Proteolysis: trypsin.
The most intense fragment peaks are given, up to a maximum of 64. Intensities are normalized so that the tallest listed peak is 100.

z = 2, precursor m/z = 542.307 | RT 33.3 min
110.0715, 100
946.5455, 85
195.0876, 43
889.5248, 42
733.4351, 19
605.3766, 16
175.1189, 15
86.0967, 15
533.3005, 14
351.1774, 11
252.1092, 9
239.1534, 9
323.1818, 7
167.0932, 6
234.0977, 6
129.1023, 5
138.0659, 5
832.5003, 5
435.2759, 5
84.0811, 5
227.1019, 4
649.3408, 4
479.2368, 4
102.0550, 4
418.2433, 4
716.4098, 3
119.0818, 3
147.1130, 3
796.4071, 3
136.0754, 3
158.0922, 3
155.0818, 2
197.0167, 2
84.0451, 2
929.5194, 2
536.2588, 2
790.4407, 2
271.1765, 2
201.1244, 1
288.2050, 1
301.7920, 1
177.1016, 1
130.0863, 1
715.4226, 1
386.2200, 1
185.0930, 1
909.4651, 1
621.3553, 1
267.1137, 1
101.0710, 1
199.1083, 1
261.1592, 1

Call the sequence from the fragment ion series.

The precursor ion (m/z 542.307, charge 2+) has a neutral mass of 1082.599 Da.

y ions, from the C-terminus, starting at water plus a proton (19.018):
y1 175.1189: +156.1011 = R
y2 288.2050: +113.0861 = L/I
y3 435.2759: +147.0709 = F
y5 605.3766: +170.1007 = a gap that may be A + V, or G + L/I (this step gives no order)
y6 733.4351: +128.0585 = Q
y7 832.5003: +99.0652 = V
y8 889.5248: +57.0245 = G
y9 946.5455: +57.0207 = G
Intact peptide (MH+) less the final y ion: 137.06 = H

b series, reading in from the N-terminus, initial value a proton (1.007):
b2 195.0876: +194.0803 = a gap that may be G + H (this step gives no order)
b3 252.1092: +57.0216 = G
b4 351.1774: +99.0682 = V
b5 479.2368: +128.0594 = Q
b6 536.2588: +57.0220 = G
b7 649.3408: +113.0820 = L/I
b8 796.4071: +147.0663 = F
Delta mass, final b ion to full peptide (MH+ minus water): 269.19 = a gap that may be L/I + R (this step gives no order)

Calculated mass 1082.599 Da; matched peptide HGGVQGIFLR. The masses do not tell L from I, so that choice is not read from the ladders.

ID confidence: confident
Annotated peaks: 110.0715 = immonium H; 946.5455 = y9; 195.0876 = b2; 889.5248 = y8; 733.4351 = y6; 605.3766 = y5; 175.1189 = y1; 86.0967 = immonium L/I; 533.3005 = precursor-H2O²⁺; 351.1774 = b4; 252.1092 = b3; 323.1818 = a4; 167.0932 = a2; 234.0977 = b3-H2O; 832.5003 = y7; 435.2759 = y3; 649.3408 = b7; 479.2368 = b5; 418.2433 = y3-NH3; 716.4098 = y6-NH3; 796.4071 = b8; 158.0922 = y1-NH3; 84.0451 = immonium Q-NH3; 929.5194 = y9-NH3; 536.2588 = b6; 271.1765 = y2-NH3; 288.2050 = y2; 101.0710 = immonium Q; 261.1592 = internal IF